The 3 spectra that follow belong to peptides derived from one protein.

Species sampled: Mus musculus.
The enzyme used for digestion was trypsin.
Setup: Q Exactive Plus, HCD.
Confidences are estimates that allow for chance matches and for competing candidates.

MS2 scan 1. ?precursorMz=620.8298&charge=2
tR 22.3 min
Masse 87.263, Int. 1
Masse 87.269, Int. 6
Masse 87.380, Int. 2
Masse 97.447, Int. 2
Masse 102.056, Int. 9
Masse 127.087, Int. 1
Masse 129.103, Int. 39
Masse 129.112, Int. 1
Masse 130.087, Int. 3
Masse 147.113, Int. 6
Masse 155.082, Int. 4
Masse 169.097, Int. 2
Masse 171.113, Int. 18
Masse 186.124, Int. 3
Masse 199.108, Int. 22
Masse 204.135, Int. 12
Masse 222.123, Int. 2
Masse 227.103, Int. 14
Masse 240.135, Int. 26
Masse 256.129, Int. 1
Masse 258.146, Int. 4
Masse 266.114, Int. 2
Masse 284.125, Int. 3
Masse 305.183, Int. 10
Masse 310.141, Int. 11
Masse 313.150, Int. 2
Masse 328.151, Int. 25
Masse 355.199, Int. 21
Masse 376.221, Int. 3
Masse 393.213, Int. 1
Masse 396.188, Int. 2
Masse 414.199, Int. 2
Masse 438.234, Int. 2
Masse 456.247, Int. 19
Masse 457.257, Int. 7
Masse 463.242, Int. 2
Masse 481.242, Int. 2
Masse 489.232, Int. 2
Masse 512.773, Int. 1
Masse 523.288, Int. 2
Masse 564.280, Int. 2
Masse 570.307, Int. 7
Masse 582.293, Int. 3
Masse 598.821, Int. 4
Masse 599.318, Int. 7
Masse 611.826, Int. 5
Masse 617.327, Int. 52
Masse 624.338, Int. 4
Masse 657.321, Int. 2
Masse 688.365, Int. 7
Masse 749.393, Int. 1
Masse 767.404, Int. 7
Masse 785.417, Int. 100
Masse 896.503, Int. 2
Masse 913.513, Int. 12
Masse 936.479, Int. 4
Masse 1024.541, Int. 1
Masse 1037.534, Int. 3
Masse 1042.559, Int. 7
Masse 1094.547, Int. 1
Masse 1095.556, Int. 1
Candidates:
  TPEKPAPGSATGK (0.99)
Fragment matches:
Masse 87.263, Int. 1 ?
Masse 87.269, Int. 6 ?
Masse 87.380, Int. 2 ?
Masse 97.447, Int. 2 ?
Masse 102.056, Int. 9 immonium E
Masse 127.087, Int. 1 int(PG-CO)
Masse 129.103, Int. 39 y1-H2O
Masse 129.112, Int. 1 ?
Masse 130.087, Int. 3 y1-NH3
Masse 147.113, Int. 6 y1
Masse 155.082, Int. 4 int(PG)
Masse 169.097, Int. 2 int(PA)
Masse 171.113, Int. 18 a2
Masse 186.124, Int. 3 y2-H2O
Masse 199.108, Int. 22 b2
Masse 204.135, Int. 12 y2
Masse 222.123, Int. 2 ?
Masse 227.103, Int. 14 int(PE)
Masse 240.135, Int. 26 int(EK-H2O)
Masse 256.129, Int. 1 ?
Masse 258.146, Int. 4 int(EK)
Masse 266.114, Int. 2 ?
Masse 284.125, Int. 3 ?
Masse 305.183, Int. 10 y3
Masse 310.141, Int. 11 b3-H2O
Masse 313.150, Int. 2 int(APGS)
Masse 328.151, Int. 25 b3
Masse 355.199, Int. 21 int(PEK)
Masse 376.221, Int. 3 y4
Masse 393.213, Int. 1 y9(2+)
Masse 396.188, Int. 2 ?
Masse 414.199, Int. 2 int(PGSAT)
Masse 438.234, Int. 2 b4-H2O
Masse 456.247, Int. 19 b4
Masse 457.257, Int. 7 y10(2+)
Masse 463.242, Int. 2 ?
Masse 481.242, Int. 2 int(PAPGSA)
Masse 489.232, Int. 2 ?
Masse 512.773, Int. 1 y11-H2O(2+)
Masse 523.288, Int. 2 int(PEKPA)
Masse 564.280, Int. 2 ?
Masse 570.307, Int. 7 y12(2+)
Masse 582.293, Int. 3 ?
Masse 598.821, Int. 4 ?
Masse 599.318, Int. 7 y7-H2O
Masse 611.826, Int. 5 precursor-H2O(2+)
Masse 617.327, Int. 52 y7
Masse 624.338, Int. 4 b6
Masse 657.321, Int. 2 ?
Masse 688.365, Int. 7 y8
Masse 749.393, Int. 1 ?
Masse 767.404, Int. 7 y9-H2O
Masse 785.417, Int. 100 y9
Masse 896.503, Int. 2 ?
Masse 913.513, Int. 12 y10
Masse 936.479, Int. 4 b10
Masse 1024.541, Int. 1 y11-H2O
Masse 1037.534, Int. 3 b11
Masse 1042.559, Int. 7 y11
Masse 1094.547, Int. 1 b12
Masse 1095.556, Int. 1 b12 iso1

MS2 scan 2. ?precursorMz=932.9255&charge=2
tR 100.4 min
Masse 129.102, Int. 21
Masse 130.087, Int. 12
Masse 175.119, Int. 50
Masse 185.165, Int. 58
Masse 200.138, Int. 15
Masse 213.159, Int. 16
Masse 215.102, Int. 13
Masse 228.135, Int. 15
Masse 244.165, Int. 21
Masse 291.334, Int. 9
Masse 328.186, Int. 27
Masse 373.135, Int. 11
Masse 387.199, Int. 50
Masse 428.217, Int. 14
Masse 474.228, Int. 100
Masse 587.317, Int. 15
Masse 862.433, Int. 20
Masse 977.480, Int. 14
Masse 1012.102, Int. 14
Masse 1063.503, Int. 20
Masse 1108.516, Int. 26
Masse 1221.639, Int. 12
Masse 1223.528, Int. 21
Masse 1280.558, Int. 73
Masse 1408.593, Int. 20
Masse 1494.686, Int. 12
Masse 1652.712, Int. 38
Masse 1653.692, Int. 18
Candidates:
  IVDEQGDMDFQISPDR (0.99)
Fragment matches:
Masse 129.102, Int. 21 ?
Masse 130.087, Int. 12 ?
Masse 175.119, Int. 50 y1
Masse 185.165, Int. 58 a2
Masse 200.138, Int. 15 ?
Masse 213.159, Int. 16 b2
Masse 215.102, Int. 13 int(VD)
Masse 228.135, Int. 15 ?
Masse 244.165, Int. 21 ?
Masse 291.334, Int. 9 ?
Masse 328.186, Int. 27 b3
Masse 373.135, Int. 11 int(DEQ)
Masse 387.199, Int. 50 y3
Masse 428.217, Int. 14 ?
Masse 474.228, Int. 100 y4
Masse 587.317, Int. 15 y5
Masse 862.433, Int. 20 y7
Masse 977.480, Int. 14 y8
Masse 1012.102, Int. 14 ?
Masse 1063.503, Int. 20 ?
Masse 1108.516, Int. 26 y9
Masse 1221.639, Int. 12 ?
Masse 1223.528, Int. 21 y10
Masse 1280.558, Int. 73 y11
Masse 1408.593, Int. 20 y12
Masse 1494.686, Int. 12 ?
Masse 1652.712, Int. 38 y14
Masse 1653.692, Int. 18 ?

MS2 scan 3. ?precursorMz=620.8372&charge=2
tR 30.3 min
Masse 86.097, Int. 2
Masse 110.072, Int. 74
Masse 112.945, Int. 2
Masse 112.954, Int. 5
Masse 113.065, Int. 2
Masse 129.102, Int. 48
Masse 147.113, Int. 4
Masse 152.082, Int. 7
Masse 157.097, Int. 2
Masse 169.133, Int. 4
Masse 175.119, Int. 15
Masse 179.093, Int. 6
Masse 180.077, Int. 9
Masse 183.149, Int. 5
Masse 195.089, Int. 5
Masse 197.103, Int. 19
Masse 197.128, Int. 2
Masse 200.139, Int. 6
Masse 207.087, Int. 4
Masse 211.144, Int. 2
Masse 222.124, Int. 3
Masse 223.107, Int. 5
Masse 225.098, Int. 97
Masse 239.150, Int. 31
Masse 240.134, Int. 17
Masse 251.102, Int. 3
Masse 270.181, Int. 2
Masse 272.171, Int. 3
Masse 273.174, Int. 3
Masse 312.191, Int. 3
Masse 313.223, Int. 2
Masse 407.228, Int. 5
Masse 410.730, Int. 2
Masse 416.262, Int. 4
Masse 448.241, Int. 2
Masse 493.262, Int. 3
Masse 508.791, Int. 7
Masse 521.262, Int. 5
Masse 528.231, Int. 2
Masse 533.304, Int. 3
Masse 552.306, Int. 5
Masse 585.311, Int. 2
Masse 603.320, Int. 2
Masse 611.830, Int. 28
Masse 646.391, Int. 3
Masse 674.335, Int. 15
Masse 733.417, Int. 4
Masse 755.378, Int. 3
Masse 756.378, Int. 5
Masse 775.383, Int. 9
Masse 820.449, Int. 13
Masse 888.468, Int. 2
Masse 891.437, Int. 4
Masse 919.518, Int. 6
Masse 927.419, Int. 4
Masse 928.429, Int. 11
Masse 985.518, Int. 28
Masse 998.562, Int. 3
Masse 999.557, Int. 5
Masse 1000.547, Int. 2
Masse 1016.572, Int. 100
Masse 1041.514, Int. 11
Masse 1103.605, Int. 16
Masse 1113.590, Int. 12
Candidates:
  HSPVSSLKTER (0.99)
Fragment matches:
Masse 86.097, Int. 2 immonium L/I
Masse 110.072, Int. 74 immonium H
Masse 112.945, Int. 2 ?
Masse 112.954, Int. 5 ?
Masse 113.065, Int. 2 ?
Masse 129.102, Int. 48 ?
Masse 147.113, Int. 4 ?
Masse 152.082, Int. 7 ?
Masse 157.097, Int. 2 ?
Masse 169.133, Int. 4 int(PV-CO)
Masse 175.119, Int. 15 y1
Masse 179.093, Int. 6 ?
Masse 180.077, Int. 9 ?
Masse 183.149, Int. 5 ?
Masse 195.089, Int. 5 ?
Masse 197.103, Int. 19 a2
Masse 197.128, Int. 2 int(PV)
Masse 200.139, Int. 6 ?
Masse 207.087, Int. 4 b2-H2O
Masse 211.144, Int. 2 ?
Masse 222.124, Int. 3 ?
Masse 223.107, Int. 5 ?
Masse 225.098, Int. 97 b2
Masse 239.150, Int. 31 ?
Masse 240.134, Int. 17 ?
Masse 251.102, Int. 3 ?
Masse 270.181, Int. 2 ?
Masse 272.171, Int. 3 ?
Masse 273.174, Int. 3 ?
Masse 312.191, Int. 3 ?
Masse 313.223, Int. 2 ?
Masse 407.228, Int. 5 ?
Masse 410.730, Int. 2 y7(2+)
Masse 416.262, Int. 4 ?
Masse 448.241, Int. 2 ?
Masse 493.262, Int. 3 ?
Masse 508.791, Int. 7 y9(2+)
Masse 521.262, Int. 5 ?
Masse 528.231, Int. 2 ?
Masse 533.304, Int. 3 y4
Masse 552.306, Int. 5 y10(2+)
Masse 585.311, Int. 2 ?
Masse 603.320, Int. 2 ?
Masse 611.830, Int. 28 precursor-H2O(2+)
Masse 646.391, Int. 3 y5
Masse 674.335, Int. 15 ?
Masse 733.417, Int. 4 y6
Masse 755.378, Int. 3 ?
Masse 756.378, Int. 5 ?
Masse 775.383, Int. 9 ?
Masse 820.449, Int. 13 y7
Masse 888.468, Int. 2 ?
Masse 891.437, Int. 4 ?
Masse 919.518, Int. 6 y8
Masse 927.419, Int. 4 ?
Masse 928.429, Int. 11 ?
Masse 985.518, Int. 28 ?
Masse 998.562, Int. 3 y9-H2O
Masse 999.557, Int. 5 ?
Masse 1000.547, Int. 2 ?
Masse 1016.572, Int. 100 y9
Masse 1041.514, Int. 11 ?
Masse 1103.605, Int. 16 y10
Masse 1113.590, Int. 12 ?

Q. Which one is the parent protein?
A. Ankyrin-2 (Ank2, Q8C8R3).